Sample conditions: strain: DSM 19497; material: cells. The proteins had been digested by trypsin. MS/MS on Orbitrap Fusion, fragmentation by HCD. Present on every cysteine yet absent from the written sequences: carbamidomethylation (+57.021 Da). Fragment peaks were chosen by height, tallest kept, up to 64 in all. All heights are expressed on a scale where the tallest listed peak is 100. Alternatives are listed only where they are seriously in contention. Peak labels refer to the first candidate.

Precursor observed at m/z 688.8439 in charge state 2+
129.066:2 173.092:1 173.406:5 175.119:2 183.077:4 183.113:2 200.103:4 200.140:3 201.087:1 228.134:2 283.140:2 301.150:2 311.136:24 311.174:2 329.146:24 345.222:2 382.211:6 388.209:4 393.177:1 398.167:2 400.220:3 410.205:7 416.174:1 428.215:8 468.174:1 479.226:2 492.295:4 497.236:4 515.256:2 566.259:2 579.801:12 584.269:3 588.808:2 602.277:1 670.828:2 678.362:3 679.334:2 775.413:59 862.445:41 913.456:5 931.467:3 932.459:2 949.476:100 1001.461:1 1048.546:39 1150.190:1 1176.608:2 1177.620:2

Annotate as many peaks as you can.
173.092 [a2], 175.119 [y1], 183.077 [b2-18], 200.103 [internal AQ], 200.140 [internal QV-28], 201.087 [b2], 228.134 [internal QV], 301.150 [a3], 311.136 [b3-18], 329.146 [b3], 345.222 [y3], 388.209 [y7(2+)], 400.220 [a4], 410.205 [b4-18], 428.215 [b4], 492.295 [y4], 497.236 [b5-18], 515.256 [b5], 579.801 [y11-18(2+)], 584.269 [b6-18], 588.808 [y11(2+)], 602.277 [b6], 678.362 [y6], 775.413 [y7], 862.445 [y8], 931.467 [y9-18], 932.459 [y9-17], 949.476 [y9], 1048.546 [y10], 1176.608 [y11], 1177.620 [y11+i]

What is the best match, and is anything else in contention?
EAQVSSPGEFAVR (confident, 99%)